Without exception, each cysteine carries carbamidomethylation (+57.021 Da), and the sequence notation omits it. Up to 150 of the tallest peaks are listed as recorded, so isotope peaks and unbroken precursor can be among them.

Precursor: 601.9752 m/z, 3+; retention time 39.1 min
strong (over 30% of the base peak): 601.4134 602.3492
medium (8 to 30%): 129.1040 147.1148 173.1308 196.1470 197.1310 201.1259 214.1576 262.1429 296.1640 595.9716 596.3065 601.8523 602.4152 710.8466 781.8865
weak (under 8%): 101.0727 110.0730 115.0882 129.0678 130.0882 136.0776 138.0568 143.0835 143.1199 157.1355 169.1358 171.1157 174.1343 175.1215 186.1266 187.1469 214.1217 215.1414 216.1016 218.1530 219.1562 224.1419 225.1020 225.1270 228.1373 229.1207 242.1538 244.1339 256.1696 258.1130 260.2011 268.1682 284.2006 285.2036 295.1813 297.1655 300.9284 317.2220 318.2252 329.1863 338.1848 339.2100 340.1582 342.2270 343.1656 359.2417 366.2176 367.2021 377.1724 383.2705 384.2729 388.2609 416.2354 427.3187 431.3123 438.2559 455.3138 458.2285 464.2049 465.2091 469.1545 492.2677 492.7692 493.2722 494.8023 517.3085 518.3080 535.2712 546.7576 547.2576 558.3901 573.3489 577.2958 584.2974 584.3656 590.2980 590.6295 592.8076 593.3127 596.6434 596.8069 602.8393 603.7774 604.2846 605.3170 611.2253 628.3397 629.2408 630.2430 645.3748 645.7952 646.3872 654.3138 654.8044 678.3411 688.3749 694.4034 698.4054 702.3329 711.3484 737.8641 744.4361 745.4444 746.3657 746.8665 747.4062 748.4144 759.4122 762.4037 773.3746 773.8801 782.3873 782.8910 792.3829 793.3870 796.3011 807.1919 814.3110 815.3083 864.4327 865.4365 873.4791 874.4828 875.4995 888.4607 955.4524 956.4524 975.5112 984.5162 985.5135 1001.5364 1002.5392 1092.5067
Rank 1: QIAALTNHYNTISDDK
Confidence in the match: very strong, 99%
Modified residues: none; Elemental formula: C77H122N22O28; Mass error: +13.2 ppm; Bonds covered: 13 of 15
Peaks accounted for: y1 at 147.1148, y2 at 262.1429, y3 at 377.1724, y4 at 464.2049, y5 at 577.2958, y6 at 678.3411, y7 at 792.3829, y8 at 955.4524, y9 at 1092.5067, y9^2 at 546.7576, y10^2 at 603.7774, y12^2 at 710.8466, y13^2 at 746.3657, y14^2 at 781.8865, b2 at 242.1538, y1-H2O at 129.1040, y1-NH3 at 130.0882, y2-H2O at 244.1339, y11-NH3^2 at 645.7952, y12-NH3^2 at 702.3329, y14-NH3^2 at 773.3746, b2-H2O at 224.1419, b2-NH3 at 225.1270, b3-H2O at 295.1813, b3-NH3 at 296.1640, b4-H2O at 366.2176, b4-NH3 at 367.2021, b7-H2O at 694.4034, b8-H2O^2 at 416.2354, b11-H2O^2 at 605.3170, a1 at 101.0727, a2 at 214.1576, precursor-H2O^3 at 595.9716, IAA internal at 256.1696, LTN internal at 329.1863, imm. H at 110.0730, imm. Y at 136.0776, b3-NH3+i at 297.1655, y4+i at 465.2091, y9^2+i at 547.2576, precursor-H2O^3+i at 596.3065, precursor-H2O^3+2i at 596.6434, y10^2+i at 604.2846, y12^2+i at 711.3484, y13^2+i at 746.8665, y14-NH3^2+i at 773.8801, y14^2+i at 782.3873, y14^2+2i at 782.8910, y7+i at 793.3870, y8+i at 956.4524

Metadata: Recorded for this sample: material: bacterial cells; medium: meat simulation medium; time: exponential growth phase. Proteolysis was carried out with trypsin. Note that the data were acquired on Q Exactive HF-X with HCD fragmentation.